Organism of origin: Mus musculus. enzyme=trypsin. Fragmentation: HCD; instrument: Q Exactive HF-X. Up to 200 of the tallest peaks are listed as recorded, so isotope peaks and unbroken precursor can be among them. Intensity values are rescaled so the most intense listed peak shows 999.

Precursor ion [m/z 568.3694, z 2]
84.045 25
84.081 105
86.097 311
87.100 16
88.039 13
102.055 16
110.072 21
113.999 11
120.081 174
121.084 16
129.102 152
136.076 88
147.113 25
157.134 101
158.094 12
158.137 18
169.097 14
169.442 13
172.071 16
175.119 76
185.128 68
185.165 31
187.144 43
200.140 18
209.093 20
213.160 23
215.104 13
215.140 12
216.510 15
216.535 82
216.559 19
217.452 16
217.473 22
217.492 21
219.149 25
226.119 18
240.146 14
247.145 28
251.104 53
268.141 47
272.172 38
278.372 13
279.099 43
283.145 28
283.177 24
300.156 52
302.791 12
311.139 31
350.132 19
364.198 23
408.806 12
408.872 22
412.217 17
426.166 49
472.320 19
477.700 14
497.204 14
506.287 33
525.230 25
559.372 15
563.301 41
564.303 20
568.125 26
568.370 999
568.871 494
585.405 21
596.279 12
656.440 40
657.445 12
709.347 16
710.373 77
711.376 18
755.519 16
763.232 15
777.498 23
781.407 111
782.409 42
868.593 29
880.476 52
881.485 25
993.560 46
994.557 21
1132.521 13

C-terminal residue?
Arginine, written R.

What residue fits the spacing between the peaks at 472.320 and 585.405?
The peaks are 113.085 apart, matching leucine or isoleucine (L/I) with residue mass 113.084.

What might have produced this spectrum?
(pyro)-QRLVALLLAR
How sure: 99%
Other candidates: none

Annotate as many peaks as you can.
- a1+, 84.05
- imm(L/I), 86.10
- imm(L/I) isotope, 87.10
- y1-NH3+, 158.09
- y1+, 175.12
- a2+, 240.15
- b2+, 268.14
- b3-NH3+, 364.20
- y4+, 472.32
- prec-H2O++, 559.37
- prec++, 568.37
- prec++ isotope, 568.87
- y5+, 585.41
- y6+, 656.44
- y6+ isotope, 657.45
- y7+, 755.52
- b7+, 777.50
- y8+, 868.59

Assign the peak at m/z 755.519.
m/z 755.519 corresponds to y7+, i.e. the last 7 residues (VALLLAR), charge 1+.